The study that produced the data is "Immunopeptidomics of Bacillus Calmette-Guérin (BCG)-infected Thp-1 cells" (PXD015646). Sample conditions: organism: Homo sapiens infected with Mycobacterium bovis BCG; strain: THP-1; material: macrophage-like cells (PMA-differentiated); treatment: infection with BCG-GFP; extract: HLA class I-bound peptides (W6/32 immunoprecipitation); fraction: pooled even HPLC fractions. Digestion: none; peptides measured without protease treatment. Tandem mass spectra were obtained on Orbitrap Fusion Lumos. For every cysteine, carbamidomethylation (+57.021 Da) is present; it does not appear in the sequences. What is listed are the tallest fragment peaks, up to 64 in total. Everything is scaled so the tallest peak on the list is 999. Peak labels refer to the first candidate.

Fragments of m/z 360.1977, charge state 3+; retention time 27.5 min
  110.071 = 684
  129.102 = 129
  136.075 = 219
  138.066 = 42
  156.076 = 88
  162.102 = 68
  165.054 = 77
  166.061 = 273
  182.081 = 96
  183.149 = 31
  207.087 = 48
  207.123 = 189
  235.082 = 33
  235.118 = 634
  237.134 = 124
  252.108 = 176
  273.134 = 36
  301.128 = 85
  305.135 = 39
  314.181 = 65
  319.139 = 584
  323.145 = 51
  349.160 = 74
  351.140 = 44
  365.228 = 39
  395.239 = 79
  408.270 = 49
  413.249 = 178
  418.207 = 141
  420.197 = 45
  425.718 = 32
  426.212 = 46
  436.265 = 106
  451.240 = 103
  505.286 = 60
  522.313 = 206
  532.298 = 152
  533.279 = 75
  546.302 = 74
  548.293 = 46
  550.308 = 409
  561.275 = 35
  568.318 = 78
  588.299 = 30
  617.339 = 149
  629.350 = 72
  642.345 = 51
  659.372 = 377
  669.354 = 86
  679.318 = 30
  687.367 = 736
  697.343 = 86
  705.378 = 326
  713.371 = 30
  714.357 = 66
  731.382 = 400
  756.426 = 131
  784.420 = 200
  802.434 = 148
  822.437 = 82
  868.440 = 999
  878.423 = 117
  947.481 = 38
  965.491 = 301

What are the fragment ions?
y1 at 182.081, y2 at 319.139, y3 at 418.207, y4 at 546.302, y5 at 617.339, y6 at 731.382, y7 at 868.440, y8 at 965.491, b5 at 533.279, y2-H2O at 301.128, y6-NH3 at 714.357, y7-NH3++ at 426.212, a2 at 183.149, a5 at 505.286, internal NAK at 314.181, internal HNA at 323.145, internal PHN at 349.160, internal KVH at 365.228, internal NAKV at 413.249, internal PHNA at 420.197, internal AKVH at 436.265, internal HNAK at 451.240, internal PHNAK at 548.293, imm. H at 110.071, imm. Y at 136.075

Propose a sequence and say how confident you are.
1. LPHNAKVHY	confident

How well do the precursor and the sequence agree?
Theoretical m/z = 360.1979, thus error = -0.6 ppm.

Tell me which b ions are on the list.
b5.

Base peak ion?
At m/z 868.440: y7, corresponding to the last 7 residues (HNAKVHY), charge 1+.

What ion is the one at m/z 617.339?
The annotation at m/z 617.339 is y5, which stands for the last 5 residues (AKVHY), charge 1+.